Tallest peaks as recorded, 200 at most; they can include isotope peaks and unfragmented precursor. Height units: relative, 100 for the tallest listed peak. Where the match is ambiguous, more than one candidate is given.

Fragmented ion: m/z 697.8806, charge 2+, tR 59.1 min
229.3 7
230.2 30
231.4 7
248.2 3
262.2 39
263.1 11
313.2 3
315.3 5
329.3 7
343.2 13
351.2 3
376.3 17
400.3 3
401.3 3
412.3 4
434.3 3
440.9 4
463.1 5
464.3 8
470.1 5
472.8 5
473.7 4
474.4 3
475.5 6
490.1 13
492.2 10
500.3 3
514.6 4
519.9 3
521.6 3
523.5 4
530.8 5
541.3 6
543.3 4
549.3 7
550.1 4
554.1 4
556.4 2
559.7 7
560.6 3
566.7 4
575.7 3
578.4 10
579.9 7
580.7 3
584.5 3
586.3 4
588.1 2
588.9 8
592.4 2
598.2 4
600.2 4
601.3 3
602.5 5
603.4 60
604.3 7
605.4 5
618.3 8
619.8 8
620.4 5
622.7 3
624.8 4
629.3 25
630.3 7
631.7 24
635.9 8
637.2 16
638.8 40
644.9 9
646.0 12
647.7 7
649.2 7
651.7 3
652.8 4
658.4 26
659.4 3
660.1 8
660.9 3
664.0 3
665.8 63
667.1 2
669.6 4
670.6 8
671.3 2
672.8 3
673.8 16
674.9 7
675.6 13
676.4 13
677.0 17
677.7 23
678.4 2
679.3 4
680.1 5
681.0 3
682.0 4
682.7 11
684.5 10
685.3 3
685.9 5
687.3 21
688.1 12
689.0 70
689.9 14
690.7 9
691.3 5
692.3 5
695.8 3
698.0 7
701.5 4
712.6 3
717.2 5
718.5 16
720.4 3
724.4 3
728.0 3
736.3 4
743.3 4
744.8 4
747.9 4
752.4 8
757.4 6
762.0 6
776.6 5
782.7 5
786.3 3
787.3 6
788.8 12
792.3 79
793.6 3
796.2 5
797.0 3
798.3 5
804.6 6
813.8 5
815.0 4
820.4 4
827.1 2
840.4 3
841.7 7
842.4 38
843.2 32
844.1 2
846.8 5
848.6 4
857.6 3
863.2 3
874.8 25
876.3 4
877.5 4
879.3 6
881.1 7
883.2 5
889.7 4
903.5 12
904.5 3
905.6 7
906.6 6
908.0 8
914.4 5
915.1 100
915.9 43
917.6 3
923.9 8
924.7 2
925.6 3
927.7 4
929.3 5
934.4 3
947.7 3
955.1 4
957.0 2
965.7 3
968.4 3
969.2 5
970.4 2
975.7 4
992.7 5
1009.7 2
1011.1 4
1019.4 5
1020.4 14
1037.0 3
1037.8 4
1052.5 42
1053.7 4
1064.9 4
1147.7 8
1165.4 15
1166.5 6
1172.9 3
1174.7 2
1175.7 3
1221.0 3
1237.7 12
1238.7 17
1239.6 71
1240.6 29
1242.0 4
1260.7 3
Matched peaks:
  376.3 y1
  603.4 y3
  718.5 y4
  903.5 y6
  1052.5 y7
  343.2 b1
  492.2 b2
  549.3 b3
  792.3 b5
  315.3 a1
  464.3 a2
  689.0 prec-H2O²⁺
  604.3 y3 M+1
  904.5 y6 M+1
Rank 1: [+229.1629]-LC[+45.9877]GQDLNK[+229.1629]
Assignment confidence: high
Other possibilities: none
Theoretical neutral mass: 1393.7463 Da
Error: +0.2 ppm
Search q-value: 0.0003
Protein match: UDP-N-acetylglucosamine--dolichyl-phosphate N-acetylglucosaminephosphotransferase (DPAGT1, Q9H3H5)

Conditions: Sample: Homo sapiens. Recorded for this sample: material: decellularised tumour scaffold; clinical group: myxoid liposarcoma. The peptides result from digestion with trypsin. Instrument: Orbitrap Fusion (fragmentation by CID). MS2 resolution: low (0.5 m/z tolerance).